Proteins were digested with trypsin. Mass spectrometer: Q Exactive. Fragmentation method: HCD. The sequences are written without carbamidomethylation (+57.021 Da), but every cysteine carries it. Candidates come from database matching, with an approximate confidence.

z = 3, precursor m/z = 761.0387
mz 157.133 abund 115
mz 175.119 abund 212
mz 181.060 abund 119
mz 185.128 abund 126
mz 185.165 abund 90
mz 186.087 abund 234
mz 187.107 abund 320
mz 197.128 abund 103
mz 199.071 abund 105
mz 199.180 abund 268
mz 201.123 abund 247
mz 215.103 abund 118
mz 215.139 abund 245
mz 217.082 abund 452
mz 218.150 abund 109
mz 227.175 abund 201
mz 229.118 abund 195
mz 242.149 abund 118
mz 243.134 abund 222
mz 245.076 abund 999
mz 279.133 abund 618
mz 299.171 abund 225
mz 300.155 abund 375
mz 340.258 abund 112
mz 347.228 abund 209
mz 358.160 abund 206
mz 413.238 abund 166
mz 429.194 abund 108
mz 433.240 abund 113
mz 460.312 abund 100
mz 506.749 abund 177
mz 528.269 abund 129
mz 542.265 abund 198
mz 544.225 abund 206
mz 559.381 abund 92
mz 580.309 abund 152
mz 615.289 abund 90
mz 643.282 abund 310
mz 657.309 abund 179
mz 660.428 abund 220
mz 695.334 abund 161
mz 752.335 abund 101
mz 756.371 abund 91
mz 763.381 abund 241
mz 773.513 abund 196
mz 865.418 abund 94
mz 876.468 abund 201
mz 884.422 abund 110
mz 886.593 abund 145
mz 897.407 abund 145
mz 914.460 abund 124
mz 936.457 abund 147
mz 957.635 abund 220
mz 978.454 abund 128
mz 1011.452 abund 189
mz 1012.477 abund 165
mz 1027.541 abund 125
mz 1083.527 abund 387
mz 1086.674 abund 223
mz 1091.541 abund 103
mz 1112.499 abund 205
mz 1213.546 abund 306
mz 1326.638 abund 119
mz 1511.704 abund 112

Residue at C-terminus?
Lysine [K].

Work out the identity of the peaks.
218.150 → y2
433.240 → y4
580.309 → y5
695.334 → y6
897.407 → y7
1011.452 → y8
1112.499 → y9
1213.546 → y10
1326.638 → y11
1511.704 → y13
1083.527 → y19^2+
245.076 → b2
358.160 → b3
429.194 → b4
544.225 → b5
657.309 → b6
201.123 → y2-NH3
217.082 → a2
299.171 → internal IGQ
300.155 → internal IAD
413.238 → internal IADI

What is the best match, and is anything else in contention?
DEIADIIGQITTNW[Oxidation]DFNTAK (prob. 0.90)

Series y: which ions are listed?
y2, y4, y5, y6, y7, y8, y9, y10, y11, y13 and y19.

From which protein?
Periplasmic sugar-binding protein (rbsB, B5Y8T2, Coprothermobacter proteolyticus), residues 211 to 230.